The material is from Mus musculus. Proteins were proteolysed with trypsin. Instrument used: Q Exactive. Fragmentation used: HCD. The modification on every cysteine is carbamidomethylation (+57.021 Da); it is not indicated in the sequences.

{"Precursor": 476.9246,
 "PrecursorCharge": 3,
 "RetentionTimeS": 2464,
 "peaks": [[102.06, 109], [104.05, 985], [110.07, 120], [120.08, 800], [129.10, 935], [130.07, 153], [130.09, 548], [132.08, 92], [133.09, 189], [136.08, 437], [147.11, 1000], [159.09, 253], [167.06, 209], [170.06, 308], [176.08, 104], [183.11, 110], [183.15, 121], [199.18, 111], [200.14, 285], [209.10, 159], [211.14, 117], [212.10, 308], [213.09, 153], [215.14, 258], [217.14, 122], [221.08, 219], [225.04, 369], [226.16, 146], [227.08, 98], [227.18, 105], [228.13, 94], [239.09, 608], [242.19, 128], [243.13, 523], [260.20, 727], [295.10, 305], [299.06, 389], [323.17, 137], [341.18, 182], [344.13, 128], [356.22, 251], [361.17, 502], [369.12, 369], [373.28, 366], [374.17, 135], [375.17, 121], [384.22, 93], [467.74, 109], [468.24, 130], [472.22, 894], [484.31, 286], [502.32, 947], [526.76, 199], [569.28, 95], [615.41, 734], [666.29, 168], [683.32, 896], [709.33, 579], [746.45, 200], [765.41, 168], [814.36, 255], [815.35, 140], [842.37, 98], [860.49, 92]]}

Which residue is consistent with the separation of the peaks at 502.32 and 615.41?
The step is 113.09; leucine or isoleucine (L/I) has residue mass 113.08 and matches it.

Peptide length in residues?
Number of residues: 12.

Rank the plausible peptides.
KPDMPNMLEILK
Match probability: 0.99
Next best: none

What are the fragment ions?
147.11 = y1+ | 104.05 = immonium M | 502.32 = y4+ | 129.10 = y1-H2O+ | 683.32 = b6+ | 472.22 = b4+ | 615.41 = y5+ | 260.20 = y2+ | 130.09 = y1-NH3+ | 243.13 = int. LE | 373.28 = y3+ | 212.10 = int. PN | 484.31 = y4-H2O+ | 215.14 = int. LE-CO | 814.36 = b7+ | 356.22 = int. LEI | 746.45 = y6+ | 341.18 = b3+ | 666.29 = b6-NH3+ | 213.09 = int. PD | 226.16 = b2+ | 323.17 = b3-H2O+ | 374.17 = int. MLE | 242.19 = y2-H2O+ | 344.13 = int. PDM | 199.18 = int. IL-CO | 102.06 = immonium E | 227.18 = int. IL | 569.28 = b5+ | 860.49 = y7+

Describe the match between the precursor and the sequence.
theoretical_mz=476.9245; error=+0.2 ppm.

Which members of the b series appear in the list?
b2, b3, b4, b5, b6 and b7.

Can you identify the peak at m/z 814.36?
m/z 814.36 = b7+; the first 7 residues (KPDMPNM), charge 1+.

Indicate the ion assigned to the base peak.
The signal at m/z 147.11 corresponds to y1+, namely the last residue (K), charge 1+.